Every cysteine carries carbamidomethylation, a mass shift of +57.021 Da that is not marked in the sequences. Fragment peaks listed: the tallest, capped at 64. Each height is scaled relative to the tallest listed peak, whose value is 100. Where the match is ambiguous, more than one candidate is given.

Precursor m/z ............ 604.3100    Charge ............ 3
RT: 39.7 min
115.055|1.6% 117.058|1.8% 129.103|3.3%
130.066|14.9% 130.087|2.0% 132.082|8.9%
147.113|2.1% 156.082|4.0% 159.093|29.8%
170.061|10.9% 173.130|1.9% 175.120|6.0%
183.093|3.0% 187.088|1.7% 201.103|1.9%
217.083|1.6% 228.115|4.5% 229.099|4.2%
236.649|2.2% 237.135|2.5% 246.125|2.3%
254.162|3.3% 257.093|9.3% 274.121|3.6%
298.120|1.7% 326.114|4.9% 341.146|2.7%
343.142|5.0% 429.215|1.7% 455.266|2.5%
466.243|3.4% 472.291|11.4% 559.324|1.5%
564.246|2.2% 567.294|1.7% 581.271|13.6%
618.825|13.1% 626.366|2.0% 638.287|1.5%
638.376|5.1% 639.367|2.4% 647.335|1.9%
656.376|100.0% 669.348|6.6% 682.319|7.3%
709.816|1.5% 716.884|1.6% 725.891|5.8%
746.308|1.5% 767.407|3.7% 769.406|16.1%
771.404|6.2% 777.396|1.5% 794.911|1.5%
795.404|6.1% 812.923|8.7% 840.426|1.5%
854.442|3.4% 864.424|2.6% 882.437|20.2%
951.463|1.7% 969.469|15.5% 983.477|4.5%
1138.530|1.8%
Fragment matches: 175.120 y1, 472.291 y4, 236.649 y4 2+, 559.324 y5, 656.376 y6, 771.404 y7, 983.477 y9, 618.825 y11 2+, 669.348 y12 2+, 725.891 y13 2+, 769.406 y14 2+, 812.923 y15 2+, 274.121 b2, 455.266 y4-NH3, 716.884 y13-H2O 2+, 343.142 b3-H2O, 1138.530 b10-NH3, 246.125 a2, 254.162 internal PR, 466.243 internal PRPD, 581.271 internal PRPDD, 159.093 W immonium
Candidates:
1) WSSLTPRPDDPSPLSR, very strong, 99%
Elemental formula: C79H123N23O26 | Error: +4.0 ppm | Explained intensity: 59% | Backbone bonds with an ion: 11 of 15 | From protein: N-acetylgalactosaminyltransferase 7 (GALNT7, Q86SF2) | Residues: 25-40 | Organism: Homo sapiens | Measured neutral mass: 1809.908 Da

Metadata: Sampled organism(s): Homo sapiens. Method used for fragmentation: HCD.